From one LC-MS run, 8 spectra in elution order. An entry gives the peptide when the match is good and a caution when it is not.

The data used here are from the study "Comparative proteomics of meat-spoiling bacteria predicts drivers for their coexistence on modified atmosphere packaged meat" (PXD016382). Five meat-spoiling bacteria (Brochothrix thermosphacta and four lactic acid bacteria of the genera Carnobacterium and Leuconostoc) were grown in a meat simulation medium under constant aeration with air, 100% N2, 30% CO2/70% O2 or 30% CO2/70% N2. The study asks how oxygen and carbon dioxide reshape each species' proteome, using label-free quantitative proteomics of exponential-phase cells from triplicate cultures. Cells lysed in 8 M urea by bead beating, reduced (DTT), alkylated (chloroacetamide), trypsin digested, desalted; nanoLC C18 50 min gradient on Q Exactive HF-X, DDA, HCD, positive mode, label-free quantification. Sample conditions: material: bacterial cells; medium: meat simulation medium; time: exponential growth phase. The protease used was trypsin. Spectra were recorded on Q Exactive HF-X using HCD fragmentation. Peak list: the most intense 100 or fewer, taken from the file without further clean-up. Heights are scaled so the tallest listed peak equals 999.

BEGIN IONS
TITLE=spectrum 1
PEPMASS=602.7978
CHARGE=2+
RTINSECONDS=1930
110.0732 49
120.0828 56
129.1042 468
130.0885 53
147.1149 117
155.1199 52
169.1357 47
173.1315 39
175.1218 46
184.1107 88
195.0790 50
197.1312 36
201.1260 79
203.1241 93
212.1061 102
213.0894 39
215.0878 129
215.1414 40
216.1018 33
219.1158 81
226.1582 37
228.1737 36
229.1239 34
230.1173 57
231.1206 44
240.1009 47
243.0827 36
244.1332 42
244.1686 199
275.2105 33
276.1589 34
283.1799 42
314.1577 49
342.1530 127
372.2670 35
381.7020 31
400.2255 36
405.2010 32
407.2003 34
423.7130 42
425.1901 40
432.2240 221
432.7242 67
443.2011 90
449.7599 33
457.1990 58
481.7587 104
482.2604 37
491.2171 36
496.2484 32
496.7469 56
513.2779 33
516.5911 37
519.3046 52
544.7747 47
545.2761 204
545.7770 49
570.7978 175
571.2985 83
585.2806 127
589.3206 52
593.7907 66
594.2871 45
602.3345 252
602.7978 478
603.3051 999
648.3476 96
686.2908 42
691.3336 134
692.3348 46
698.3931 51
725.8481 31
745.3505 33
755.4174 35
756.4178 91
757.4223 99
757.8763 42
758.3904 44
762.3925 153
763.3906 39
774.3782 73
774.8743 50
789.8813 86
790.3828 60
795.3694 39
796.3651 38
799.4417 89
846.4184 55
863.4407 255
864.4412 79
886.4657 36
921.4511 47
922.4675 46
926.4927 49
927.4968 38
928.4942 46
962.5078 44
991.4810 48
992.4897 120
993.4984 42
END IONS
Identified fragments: y1-H2O (129.10); y1-NH3 (130.09); y1 (147.11); a2 (215.09); y2-H2O (226.16); b2 (243.08); y2 (244.17); a3 (314.16); b3 (342.15); y3 (372.27); y6++ (381.70); y7-CH4SO++ (400.23); y7-NH3++ (423.71); b4-H2O (425.19); y7++ (432.22); y7++ M+1 (432.72); b4 (443.20); y8-CH4SO++ (449.76); y8++ (481.76); y8++ M+1 (482.26); y4 (519.30); precursor-CH4SO++ (570.80); precursor-CH4SO++ M+1 (571.30); precursor-H2O++ (593.79); precursor-H2O++ M+1 (594.29); precursor++ (602.80); y5 (648.35); b6 (686.29); y6-CH4SO (698.39); y6 (762.39); y6 M+1 (763.39); y7-CH4SO (799.44); y7-NH3 (846.42); y7 (863.44); y7 M+1 (864.44); y8 (962.51)
Candidate: C(pyrocam)VVTNEM(ox)KPK (moderate, 75%)
Neutral mass: 1203.581 Da

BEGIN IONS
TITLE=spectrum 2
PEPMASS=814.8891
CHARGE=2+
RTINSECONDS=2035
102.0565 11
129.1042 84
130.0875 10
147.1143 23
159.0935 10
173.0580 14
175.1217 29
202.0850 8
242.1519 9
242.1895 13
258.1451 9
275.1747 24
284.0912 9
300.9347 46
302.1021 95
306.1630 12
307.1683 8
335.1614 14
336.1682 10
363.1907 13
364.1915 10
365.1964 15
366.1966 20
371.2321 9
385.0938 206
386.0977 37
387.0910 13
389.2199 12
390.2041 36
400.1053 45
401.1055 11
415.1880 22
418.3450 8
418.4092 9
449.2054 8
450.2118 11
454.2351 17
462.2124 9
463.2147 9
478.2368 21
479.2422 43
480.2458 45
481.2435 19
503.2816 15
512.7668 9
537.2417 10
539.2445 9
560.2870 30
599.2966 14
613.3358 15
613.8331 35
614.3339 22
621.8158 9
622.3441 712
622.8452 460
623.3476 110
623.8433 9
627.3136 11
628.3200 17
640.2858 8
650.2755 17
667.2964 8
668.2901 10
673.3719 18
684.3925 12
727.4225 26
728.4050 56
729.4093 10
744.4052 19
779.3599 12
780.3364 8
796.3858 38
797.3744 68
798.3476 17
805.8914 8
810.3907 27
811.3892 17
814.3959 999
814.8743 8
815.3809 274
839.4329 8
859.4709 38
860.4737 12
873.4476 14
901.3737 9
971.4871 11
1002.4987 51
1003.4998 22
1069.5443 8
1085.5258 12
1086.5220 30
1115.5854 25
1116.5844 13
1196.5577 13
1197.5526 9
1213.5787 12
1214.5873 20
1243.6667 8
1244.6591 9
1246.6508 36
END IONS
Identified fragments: imm(E) (102.06); y1-H2O (129.10); y1-NH3 (130.09); y1 (147.11); b2 (173.06); y2-NH3 (258.15); y2 (275.17); b3-H2O (284.09); b3 (302.10); y3 (390.20); b4 (415.19); y6 (728.41); y6 M+1 (729.41); y7-NH3 (839.43); b8 (901.37); y8 (971.49); y9 (1086.52); y10-H2O (1196.56); y10-H2O M+1 (1197.55); y10 (1214.59)
Candidate: DGEIQDDQPQIN(deam)QK (high, 90%)
Protein: ABC transporter ATP-binding protein (RAK27_02260, A0AAW9JYS4) | Neutral mass: 1627.764 Da

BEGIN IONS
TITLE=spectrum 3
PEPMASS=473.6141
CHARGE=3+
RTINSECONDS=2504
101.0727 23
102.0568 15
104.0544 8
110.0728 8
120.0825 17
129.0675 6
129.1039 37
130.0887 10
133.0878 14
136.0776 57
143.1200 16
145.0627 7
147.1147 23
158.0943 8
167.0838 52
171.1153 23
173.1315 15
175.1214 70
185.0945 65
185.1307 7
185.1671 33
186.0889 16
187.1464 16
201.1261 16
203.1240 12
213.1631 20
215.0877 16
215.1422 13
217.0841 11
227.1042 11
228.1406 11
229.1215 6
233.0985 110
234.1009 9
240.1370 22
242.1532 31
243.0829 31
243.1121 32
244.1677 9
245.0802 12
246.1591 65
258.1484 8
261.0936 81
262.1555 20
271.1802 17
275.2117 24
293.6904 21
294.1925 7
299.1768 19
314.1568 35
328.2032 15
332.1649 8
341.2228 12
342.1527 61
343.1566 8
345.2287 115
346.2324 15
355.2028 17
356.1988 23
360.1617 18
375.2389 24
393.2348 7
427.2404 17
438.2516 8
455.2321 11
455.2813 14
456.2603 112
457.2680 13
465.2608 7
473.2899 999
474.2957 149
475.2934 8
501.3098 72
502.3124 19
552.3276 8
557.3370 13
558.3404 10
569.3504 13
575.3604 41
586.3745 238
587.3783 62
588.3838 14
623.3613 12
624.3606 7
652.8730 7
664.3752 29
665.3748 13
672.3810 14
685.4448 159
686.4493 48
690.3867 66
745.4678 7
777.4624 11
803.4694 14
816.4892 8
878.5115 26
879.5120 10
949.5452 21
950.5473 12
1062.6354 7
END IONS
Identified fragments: imm(Q) (101.07); imm(E) (102.06); y1-H2O (129.10); y1-NH3 (130.09); imm(Y) (136.08); a2 (143.12); y1 (147.11); b2 (171.12); b3 (228.14); y4-H2O++ (242.15); y2 (275.21); a4 (328.20); b4 (356.20); y4 (501.31); y4 M+1 (502.31); b7-H2O (623.36); b7-H2O M+1 (624.36); y12++ (652.87); y5 (664.38); y5 M+1 (665.37); y6 (777.46); y7 (878.51); y7 M+1 (879.51); y8 (949.55); y8 M+1 (950.55); y9 (1062.64)
Candidate: LGGQLATLYPEKK at M+1 (very high, 99%)
Protein: Ferredoxin--NADP reductase (RAK27_00045, A0AAW9JNY8) | Neutral mass: 1417.820 Da (M+1 peak)

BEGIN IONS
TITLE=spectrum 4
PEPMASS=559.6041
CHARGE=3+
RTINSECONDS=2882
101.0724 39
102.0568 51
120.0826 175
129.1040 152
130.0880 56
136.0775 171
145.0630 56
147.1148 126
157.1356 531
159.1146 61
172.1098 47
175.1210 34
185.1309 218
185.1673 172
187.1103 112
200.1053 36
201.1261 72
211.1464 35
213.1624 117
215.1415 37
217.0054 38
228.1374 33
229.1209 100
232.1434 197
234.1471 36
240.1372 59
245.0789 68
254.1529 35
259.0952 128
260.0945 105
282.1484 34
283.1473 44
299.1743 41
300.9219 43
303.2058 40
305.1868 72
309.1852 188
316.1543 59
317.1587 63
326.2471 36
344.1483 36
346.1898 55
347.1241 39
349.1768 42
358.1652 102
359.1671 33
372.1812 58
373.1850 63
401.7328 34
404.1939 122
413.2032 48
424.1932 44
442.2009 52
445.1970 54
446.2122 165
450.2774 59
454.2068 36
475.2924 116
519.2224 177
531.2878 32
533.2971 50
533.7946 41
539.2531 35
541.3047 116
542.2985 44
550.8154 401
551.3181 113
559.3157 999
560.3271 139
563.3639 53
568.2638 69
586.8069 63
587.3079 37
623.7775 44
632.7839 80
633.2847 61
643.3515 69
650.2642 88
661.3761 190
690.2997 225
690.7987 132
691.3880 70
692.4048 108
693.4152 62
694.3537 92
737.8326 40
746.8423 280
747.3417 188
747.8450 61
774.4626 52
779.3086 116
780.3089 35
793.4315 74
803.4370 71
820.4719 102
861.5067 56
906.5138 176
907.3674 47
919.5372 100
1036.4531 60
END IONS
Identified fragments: imm(E) (102.06); a2 (157.14); y1 (175.12); b2 (185.13); y2 (232.14); internal DEV (344.15); internal IDE (358.17); internal IDE M+1 (359.17); y4 (404.19); y8-H2O++ (445.20); y8++ (454.21); y5 (519.22); y10++ (568.26); y11-H2O++ (623.78); y11++ (632.78); y11++ M+1 (633.28); y6 (650.26); y12++ (690.30); y12++ M+1 (690.80); y13-H2O++ (737.83); y13++ (746.84); y13++ M+1 (747.34); y13++ M+2 (747.85); y7 (779.31); y7 M+1 (780.31); y9 (1036.45)
Candidate: AIIDEVEKEMN(deam)GDGR (very high, 99%)
Protein: Phosphoglucosamine mutase (glmM, A0AAW9JVI3) | Neutral mass: 1675.790 Da

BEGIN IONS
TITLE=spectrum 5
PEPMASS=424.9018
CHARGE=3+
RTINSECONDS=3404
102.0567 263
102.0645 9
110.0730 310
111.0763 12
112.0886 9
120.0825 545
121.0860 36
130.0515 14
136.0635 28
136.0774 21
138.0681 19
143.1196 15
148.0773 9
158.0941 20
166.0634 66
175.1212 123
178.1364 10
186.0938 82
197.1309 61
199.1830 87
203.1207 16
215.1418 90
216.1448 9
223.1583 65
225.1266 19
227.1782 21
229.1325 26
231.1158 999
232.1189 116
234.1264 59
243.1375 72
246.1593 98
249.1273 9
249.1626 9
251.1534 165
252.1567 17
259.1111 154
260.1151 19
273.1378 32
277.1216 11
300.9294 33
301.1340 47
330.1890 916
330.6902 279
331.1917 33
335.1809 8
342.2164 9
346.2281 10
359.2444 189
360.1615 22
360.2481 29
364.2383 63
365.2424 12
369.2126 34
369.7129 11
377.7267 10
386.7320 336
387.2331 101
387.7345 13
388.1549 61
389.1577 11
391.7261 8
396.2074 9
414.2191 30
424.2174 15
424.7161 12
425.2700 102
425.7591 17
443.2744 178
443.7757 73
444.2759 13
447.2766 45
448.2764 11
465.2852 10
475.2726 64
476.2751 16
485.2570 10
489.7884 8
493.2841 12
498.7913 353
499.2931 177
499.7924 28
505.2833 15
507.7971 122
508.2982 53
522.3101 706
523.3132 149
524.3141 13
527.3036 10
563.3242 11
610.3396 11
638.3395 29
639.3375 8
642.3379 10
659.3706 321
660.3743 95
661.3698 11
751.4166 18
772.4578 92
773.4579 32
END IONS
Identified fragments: a1 (102.06); imm(H) (110.07); imm(H) M+1 (111.08); imm(R-NH3) (112.09); imm(F) (120.08); imm(F) M+1 (121.09); imm(Y) (136.08); y1-NH3 (158.09); y1 (175.12); internal E(-h2o)L-CO (197.13); internal LL-CO (199.18); internal LH-CO (223.16); internal E(-h2o)L (225.13); internal LL (227.18); y2-NH3 (229.13); y2 (246.16); a2 (249.13); internal LH (251.15); internal LH M+1 (252.16); b2-H2O (259.11); b2-H2O M+1 (260.12); internal HY-CO (273.14); b2 (277.12); internal HY (301.13); y5++ (330.19); y5++ M+1 (330.69); y5++ M+2 (331.19); y3-NH3 (342.22); y3 (359.24); a3 (360.16); y3 M+1 (360.25); internal LLH (364.24); internal LLH M+1 (365.24); y6++ (386.73); y6++ M+1 (387.23); y6++ M+2 (387.73); b3 (388.15); b3 M+1 (389.16); internal LHY (414.22); y7++ (443.27); y7++ M+1 (443.78); y7++ M+2 (444.28); internal E(-h2o)LLH (475.27); internal E(-h2o)LLH M+1 (476.28); internal HYLA (485.26); y8-H2O++ (489.79); y8++ (498.79); y8++ M+1 (499.29); y8++ M+2 (499.79); y4-NH3 (505.28); y4 (522.31); y4 M+1 (523.31); y4 M+2 (524.31); internal LLHY (527.30); y9-H2O++ (563.32); y5-NH3 (642.34); y5 (659.37); y5 M+1 (660.37); y6 (772.46); y6 M+1 (773.46)
Candidate: EFE(-h2o)LLHYLAR (high, 85%)
Protein: Transcriptional regulatory protein WalR (yycF, A0AAW9JW43) | Neutral mass: 1271.684 Da

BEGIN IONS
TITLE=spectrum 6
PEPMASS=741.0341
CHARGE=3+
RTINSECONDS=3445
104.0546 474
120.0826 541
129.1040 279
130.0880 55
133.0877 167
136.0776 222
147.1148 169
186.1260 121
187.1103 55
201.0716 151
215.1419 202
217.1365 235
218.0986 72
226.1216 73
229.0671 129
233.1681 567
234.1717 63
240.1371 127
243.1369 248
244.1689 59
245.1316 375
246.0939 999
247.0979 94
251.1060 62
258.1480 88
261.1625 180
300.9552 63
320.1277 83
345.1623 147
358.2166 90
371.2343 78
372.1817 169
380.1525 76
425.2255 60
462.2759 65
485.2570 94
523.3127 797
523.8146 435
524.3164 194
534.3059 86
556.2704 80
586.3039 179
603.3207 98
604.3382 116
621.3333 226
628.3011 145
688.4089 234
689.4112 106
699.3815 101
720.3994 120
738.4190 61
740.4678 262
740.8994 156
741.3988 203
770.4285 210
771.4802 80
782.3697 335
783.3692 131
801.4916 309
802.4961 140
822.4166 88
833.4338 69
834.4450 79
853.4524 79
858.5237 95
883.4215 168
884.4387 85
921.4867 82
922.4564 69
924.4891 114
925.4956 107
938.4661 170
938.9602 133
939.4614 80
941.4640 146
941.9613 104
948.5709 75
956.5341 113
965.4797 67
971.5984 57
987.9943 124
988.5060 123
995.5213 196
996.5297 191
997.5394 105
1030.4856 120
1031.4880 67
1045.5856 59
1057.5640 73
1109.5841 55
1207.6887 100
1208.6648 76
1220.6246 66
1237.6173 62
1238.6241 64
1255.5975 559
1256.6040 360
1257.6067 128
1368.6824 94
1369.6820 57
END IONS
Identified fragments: imm(M) (104.05); imm(F) (120.08); y1-H2O (129.10); y1-NH3 (130.09); imm(Y) (136.08); y1 (147.11); a2 (218.10); b2-NH3 (229.07); b2 (246.09); b2 M+1 (247.10); b3 (345.16); internal EKL (371.23); internal SYE (380.15); y3 (425.23); y4 (556.27); y10++ (628.30); y6 (782.37); y6 M+1 (783.37); y7 (883.42); y15++ (938.47); y15++ M+1 (938.96); y15++ M+2 (939.46); b8 (965.48); y16++ (987.99); y8 (1030.49); y8 M+1 (1031.49); y10 (1255.60); y10 M+1 (1256.60); y10 M+2 (1257.61); y11 (1368.68); y11 M+1 (1369.68)
Candidate: MNVSYEKLPQFTPEMFMK at M+1 (very high, 99%)
Protein: Peptide chain release factor 3 (prfC, A0AAW9K0V8) | Neutral mass: 2220.080 Da (M+1 peak)

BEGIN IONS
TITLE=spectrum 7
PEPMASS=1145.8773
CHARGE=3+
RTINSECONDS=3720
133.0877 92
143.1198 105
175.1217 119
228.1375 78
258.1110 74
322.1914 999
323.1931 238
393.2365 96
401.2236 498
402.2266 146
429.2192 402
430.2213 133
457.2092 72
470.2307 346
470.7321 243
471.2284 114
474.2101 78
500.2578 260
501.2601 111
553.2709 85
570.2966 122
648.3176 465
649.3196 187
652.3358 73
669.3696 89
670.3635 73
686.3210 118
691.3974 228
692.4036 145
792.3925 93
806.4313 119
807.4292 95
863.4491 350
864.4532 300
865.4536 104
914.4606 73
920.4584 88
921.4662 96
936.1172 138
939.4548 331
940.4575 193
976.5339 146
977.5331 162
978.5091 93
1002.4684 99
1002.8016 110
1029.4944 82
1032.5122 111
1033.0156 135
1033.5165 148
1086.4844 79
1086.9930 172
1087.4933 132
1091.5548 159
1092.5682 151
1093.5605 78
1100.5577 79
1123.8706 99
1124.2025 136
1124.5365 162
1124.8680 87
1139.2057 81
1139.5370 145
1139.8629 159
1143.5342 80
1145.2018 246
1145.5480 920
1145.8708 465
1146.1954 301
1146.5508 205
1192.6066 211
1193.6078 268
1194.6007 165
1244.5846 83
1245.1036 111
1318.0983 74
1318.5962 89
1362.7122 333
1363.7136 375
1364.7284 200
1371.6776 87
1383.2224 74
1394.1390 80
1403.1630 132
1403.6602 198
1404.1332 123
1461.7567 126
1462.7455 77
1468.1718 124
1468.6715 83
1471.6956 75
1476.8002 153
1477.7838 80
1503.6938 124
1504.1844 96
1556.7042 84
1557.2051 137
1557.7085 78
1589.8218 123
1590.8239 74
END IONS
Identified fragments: y1 (175.12); internal AEG (258.11); y2 (322.19); y2 M+1 (323.19); b4-H2O (429.22); b4-H2O M+1 (430.22); y9++ (470.23); y9++ M+1 (470.73); b5-H2O (500.26); b5-H2O M+1 (501.26); y6 (648.32); y6 M+1 (649.32); b7-H2O (686.32); y9 (939.45); y9 M+1 (940.46); y20++ (1086.99); y20++ M+1 (1087.49); y21++ (1143.53); precursor+++ (1145.87); precursor+++ M+1 (1146.20); y23++ (1244.58); b28++ (1471.70)
Candidate: EFGIAEGLMTTIHAYTGDQ(deam)MTLDGPHPGGDFR (moderate, 65%)
Neutral mass: 3434.610 Da

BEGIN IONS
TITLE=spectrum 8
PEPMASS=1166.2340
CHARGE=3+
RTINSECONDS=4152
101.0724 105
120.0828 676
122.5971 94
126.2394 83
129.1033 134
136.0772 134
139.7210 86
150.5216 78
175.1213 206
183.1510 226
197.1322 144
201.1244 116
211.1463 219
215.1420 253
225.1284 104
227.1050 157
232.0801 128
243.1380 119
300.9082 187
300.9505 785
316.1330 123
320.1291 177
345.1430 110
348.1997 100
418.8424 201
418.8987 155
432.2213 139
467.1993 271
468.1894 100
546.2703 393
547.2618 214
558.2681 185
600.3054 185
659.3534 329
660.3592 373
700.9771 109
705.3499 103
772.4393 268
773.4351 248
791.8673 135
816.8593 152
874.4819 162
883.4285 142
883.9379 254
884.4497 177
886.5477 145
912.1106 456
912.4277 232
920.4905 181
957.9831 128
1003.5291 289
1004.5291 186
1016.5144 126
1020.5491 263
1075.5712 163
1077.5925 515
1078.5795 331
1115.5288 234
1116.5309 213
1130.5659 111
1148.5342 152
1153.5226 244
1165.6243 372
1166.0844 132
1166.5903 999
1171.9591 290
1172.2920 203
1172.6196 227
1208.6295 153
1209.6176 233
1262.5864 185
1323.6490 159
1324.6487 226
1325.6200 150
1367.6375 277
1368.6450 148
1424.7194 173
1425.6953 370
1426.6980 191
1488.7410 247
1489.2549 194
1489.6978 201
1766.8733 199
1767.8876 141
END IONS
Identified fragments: imm(Q) (101.07); imm(F) (120.08); y1 (175.12); internal FGD (320.13); y4 (432.22); internal FFGD (467.20); y5 (546.27); b10++ (558.27); y6 (659.35); y6 M+1 (660.36); b12++ (705.35); y7 (772.44); y16++ (883.43); y16++ M+1 (883.94); y9-NH3 (1003.53); y9-NH3 M+1 (1004.53); y9 (1020.55); y10 (1077.59); b10 (1115.53); b10 M+1 (1116.53); y11 (1208.63); b11 (1262.59); y12 (1323.65); y12 M+1 (1324.65); y13 (1424.72); y25++ (1425.70); y26++ (1489.70)
Candidate: ETGEVKDQEVFFGDFPLMTDMGTFIINGAER at M+3 (high, 90%)
Protein: DNA-directed RNA polymerase subunit beta (rpoB, A0AAW9JRT0) | Neutral mass: 3495.680 Da (M+3 peak)